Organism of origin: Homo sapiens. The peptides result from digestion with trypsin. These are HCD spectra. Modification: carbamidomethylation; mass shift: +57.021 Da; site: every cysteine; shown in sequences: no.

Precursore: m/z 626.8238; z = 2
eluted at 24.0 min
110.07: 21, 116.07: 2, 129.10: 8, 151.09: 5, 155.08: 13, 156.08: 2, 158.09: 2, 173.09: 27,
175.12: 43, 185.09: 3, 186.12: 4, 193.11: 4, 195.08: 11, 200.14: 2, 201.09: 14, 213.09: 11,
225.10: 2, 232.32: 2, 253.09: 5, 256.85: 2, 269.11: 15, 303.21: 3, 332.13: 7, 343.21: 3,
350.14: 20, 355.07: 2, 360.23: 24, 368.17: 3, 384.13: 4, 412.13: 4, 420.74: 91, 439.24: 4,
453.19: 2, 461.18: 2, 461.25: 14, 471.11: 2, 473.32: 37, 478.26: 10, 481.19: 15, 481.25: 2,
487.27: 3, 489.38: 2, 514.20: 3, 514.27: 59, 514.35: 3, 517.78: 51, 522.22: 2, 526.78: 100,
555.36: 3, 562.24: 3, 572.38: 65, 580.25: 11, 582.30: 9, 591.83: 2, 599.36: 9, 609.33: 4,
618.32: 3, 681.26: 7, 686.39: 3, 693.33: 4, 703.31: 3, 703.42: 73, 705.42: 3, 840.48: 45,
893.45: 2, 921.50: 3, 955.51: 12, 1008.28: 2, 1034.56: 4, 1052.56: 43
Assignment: AEPDHMVLGKR (99%)
Modifications: none
Elemental formula: C53H89N17O16S
Theoretical neutral mass: 1251.6394 Da
Intensity explained: 80%
Cleavages seen: 9 of 10
Taxon: Homo sapiens
Measured neutral mass: 1251.633 Da
Labelled peaks: y(9)++ at 526.78 | y(7)++ at 420.74 | y(6) at 703.42 | y(5) at 572.38 | y(9)-H2O++ at 517.78 | y(7) at 840.48 | y(9) at 1052.56 | y(1) at 175.12 | y(4) at 473.32 | a(2) at 173.09 | y(3) at 360.23 | imm. H at 110.07 | internal PDH at 350.14 | internal PDHM at 481.19 | internal HM at 269.11 | b(2) at 201.09 | y(8) at 955.51 | internal PD at 213.09 | internal PDHMV at 580.25 | y(8)++ at 478.26 | y(10)-H2O++ at 582.30 | b(6)-H2O++ at 332.13 | b(6) at 681.26 | internal DH at 253.09 | internal PDHMVL at 693.33 | internal GK at 186.12 | y(9)-H2O at 1034.56 | internal DHM at 384.13 | y(2) at 303.21 | internal PD-CO at 185.09 | y(3)-NH3 at 343.21 | y(5)-NH3 at 555.36 | internal HMV at 368.17 | y(1)-NH3 at 158.09 | internal DH-CO at 225.10